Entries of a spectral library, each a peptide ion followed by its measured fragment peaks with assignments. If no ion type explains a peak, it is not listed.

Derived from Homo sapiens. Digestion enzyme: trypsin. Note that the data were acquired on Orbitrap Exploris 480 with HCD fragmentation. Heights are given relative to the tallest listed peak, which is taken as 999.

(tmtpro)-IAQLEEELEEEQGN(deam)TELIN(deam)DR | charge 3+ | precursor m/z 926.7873
- x=175.119 | abundance=625 | ann=y1
- x=213.087 | abundance=137 | ann=internal TE-H2O
- x=215.139 | abundance=139 | ann=internal LE-CO
- x=231.097 | abundance=101 | ann=internal TE
- x=241.081 | abundance=377 | ann=internal EE-H2O
- x=243.134 | abundance=307 | ann=internal LE
- x=259.092 | abundance=584 | ann=internal EE
- x=290.145 | abundance=770 | ann=y2
- x=305.214 | abundance=281 | ann=tag ion
- x=372.176 | abundance=183 | ann=internal LEE
- x=390.302 | abundance=119 | ann=a1
- x=405.172 | abundance=475 | ann=y3
- x=418.298 | abundance=561 | ann=b1
- x=489.335 | abundance=300 | ann=b2
- x=518.256 | abundance=153 | ann=y4
- x=589.397 | abundance=89 | ann=a3
- x=617.393 | abundance=999 | ann=b3
- x=631.340 | abundance=256 | ann=y5
- x=730.477 | abundance=695 | ann=b4
- x=760.382 | abundance=259 | ann=y6
- x=859.519 | abundance=749 | ann=b5
- x=861.429 | abundance=646 | ann=y7
- x=976.453 | abundance=259 | ann=y8
- x=988.563 | abundance=458 | ann=b6
- x=1033.477 | abundance=751 | ann=y9
- x=1089.611 | abundance=96 | ann=a7
- x=1117.605 | abundance=830 | ann=b7
- x=1144.510 | abundance=163 | ann=y10-NH3
- x=1161.533 | abundance=181 | ann=y10
- x=1230.693 | abundance=271 | ann=b8
- x=1272.568 | abundance=83 | ann=y11-H2O
- x=1290.579 | abundance=154 | ann=y11
- x=1359.731 | abundance=143 | ann=b9
- x=1419.619 | abundance=122 | ann=y12
- x=1548.662 | abundance=107 | ann=y13
Confidence: very high, 99%

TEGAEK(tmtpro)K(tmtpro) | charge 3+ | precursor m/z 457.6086
- x=159.076 | abundance=73 | ann=internal EG-CO
- x=169.060 | abundance=40 | ann=internal EG-H2O
- x=187.071 | abundance=61 | ann=internal EG
- x=203.102 | abundance=999 | ann=a2
- x=213.086 | abundance=55 | ann=b2-H2O
- x=231.097 | abundance=419 | ann=b2
- x=270.108 | abundance=56 | ann=b3-H2O
- x=288.118 | abundance=205 | ann=b3
- x=305.214 | abundance=303 | ann=tag ion
- x=442.313 | abundance=320 | ann=y2++
- x=451.319 | abundance=580 | ann=y1
- x=497.829 | abundance=54 | ann=y3-H2O++
- x=506.834 | abundance=245 | ann=y3++
- x=542.353 | abundance=128 | ann=y4++
- x=562.350 | abundance=76 | ann=y5-NH3++
- x=570.864 | abundance=754 | ann=y5++
- x=635.386 | abundance=42 | ann=y6++
- x=690.410 | abundance=54 | ann=internal GAEK(tmtpro)
Confidence: very high, 99%

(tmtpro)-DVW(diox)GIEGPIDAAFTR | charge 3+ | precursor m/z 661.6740
- x=120.081 | abundance=280 | ann=imm(F)
- x=155.081 | abundance=282 | ann=internal GP
- x=159.092 | abundance=70 | ann=imm(W)
- x=175.119 | abundance=243 | ann=y1
- x=183.149 | abundance=388 | ann=internal PI-CO
- x=187.071 | abundance=66 | ann=internal EG
- x=211.144 | abundance=71 | ann=internal PI
- x=258.108 | abundance=81 | ann=internal DAA
- x=259.140 | abundance=91 | ann=y2-NH3
- x=276.166 | abundance=72 | ann=y2
- x=305.214 | abundance=163 | ann=tag ion
- x=326.170 | abundance=123 | ann=internal PID
- x=388.698 | abundance=264 | ann=y7-NH3++
- x=406.208 | abundance=63 | ann=y3-NH3
- x=420.241 | abundance=999 | ann=b1
- x=423.235 | abundance=112 | ann=y3
- x=445.740 | abundance=94 | ann=y8++
- x=491.314 | abundance=263 | ann=a2
- x=494.271 | abundance=212 | ann=y4
- x=519.309 | abundance=752 | ann=b2
- x=565.308 | abundance=826 | ann=y5
- x=680.335 | abundance=867 | ann=y6
- x=737.377 | abundance=198 | ann=b3
- x=776.389 | abundance=193 | ann=b4-H2O
- x=793.424 | abundance=276 | ann=y7
- x=794.397 | abundance=467 | ann=b4
- x=879.487 | abundance=75 | ann=a5
- x=890.471 | abundance=611 | ann=y8
- x=907.482 | abundance=87 | ann=b5
- x=947.492 | abundance=702 | ann=y9
- x=1058.525 | abundance=142 | ann=y10-H2O
- x=1076.535 | abundance=424 | ann=y10
- x=1189.615 | abundance=76 | ann=y11
Confidence: high, 90%